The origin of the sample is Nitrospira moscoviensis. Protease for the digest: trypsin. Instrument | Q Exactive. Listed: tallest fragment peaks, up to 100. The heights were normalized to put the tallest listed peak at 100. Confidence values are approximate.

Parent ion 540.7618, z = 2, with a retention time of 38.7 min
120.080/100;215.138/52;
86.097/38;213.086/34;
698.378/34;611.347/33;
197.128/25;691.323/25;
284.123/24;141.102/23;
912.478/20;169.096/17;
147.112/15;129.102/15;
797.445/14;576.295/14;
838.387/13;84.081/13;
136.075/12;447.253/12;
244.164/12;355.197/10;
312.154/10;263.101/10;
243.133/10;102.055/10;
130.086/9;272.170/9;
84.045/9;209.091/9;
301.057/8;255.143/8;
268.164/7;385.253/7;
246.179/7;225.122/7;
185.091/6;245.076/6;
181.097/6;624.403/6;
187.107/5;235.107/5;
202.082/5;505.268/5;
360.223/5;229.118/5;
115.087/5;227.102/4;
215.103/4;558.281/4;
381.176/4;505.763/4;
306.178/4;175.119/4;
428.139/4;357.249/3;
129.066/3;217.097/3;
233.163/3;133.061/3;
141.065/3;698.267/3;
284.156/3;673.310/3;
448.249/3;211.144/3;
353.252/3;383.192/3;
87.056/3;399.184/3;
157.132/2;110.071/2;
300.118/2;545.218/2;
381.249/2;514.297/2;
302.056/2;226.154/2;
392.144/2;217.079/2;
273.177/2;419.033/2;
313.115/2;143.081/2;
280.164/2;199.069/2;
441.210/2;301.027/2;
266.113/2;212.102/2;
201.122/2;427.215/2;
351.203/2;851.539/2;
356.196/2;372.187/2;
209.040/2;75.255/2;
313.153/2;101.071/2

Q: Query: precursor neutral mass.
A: Evaluating 2 × (m/z − 1.00728) gives 1079.509 Da.

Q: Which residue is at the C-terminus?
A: Lysine, symbol K.

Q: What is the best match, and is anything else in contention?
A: ELFDESNVK (high)

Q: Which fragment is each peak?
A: immonium F (120.080) | a2 (215.138) | immonium L/I (86.097) | y6 (691.323) | y1 (147.112) | y1-H2O (129.102) | y5 (576.295) | y7 (838.387) | immonium K-NH3 (84.081) | y4 (447.253) | b2 (243.133) | a1 (102.055) | y1-NH3 (130.086) | immonium E-H2O (84.045) | y2 (246.179) | b2-H2O (225.122) | y3 (360.223) | y5-H2O (558.281) | y6-H2O (673.310) | immonium N (87.056) | internal FDE (392.144) | b3-H2O (372.187)
Likely also present: APDVSPEIPR, charge 2, m/z 540.79; its peaks: b2 (169.096) | y1 (175.119) | y2 (272.170) | b3 (284.123) | b4 (383.192) | y3 (385.253) | y4 (514.297) | y5 (611.347) | y6 (698.378) | y7 (797.445) | y8 (912.478)